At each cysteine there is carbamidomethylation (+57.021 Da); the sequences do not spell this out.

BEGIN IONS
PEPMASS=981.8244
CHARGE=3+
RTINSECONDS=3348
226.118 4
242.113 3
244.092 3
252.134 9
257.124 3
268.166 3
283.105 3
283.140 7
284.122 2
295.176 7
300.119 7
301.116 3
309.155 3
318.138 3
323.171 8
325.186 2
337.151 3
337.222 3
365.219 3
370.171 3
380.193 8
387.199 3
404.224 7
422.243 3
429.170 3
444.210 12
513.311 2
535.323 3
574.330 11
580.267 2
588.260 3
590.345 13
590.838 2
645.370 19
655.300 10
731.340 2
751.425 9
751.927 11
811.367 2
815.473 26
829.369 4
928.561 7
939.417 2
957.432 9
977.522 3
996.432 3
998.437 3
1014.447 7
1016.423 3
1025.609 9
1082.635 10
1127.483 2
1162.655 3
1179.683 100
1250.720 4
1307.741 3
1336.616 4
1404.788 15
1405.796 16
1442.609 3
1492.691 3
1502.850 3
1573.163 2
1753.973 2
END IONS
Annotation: no assignments
Best hit: none found

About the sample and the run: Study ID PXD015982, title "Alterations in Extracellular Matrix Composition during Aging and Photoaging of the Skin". The analysed material came from Homo sapiens. Sample conditions: material: skin, forearm (sun-exposed); extract: insoluble ECM fraction (CNBr digest). The digest was prepared with trypsin. Spectra were recorded on LTQ Orbitrap Velos using HCD fragmentation.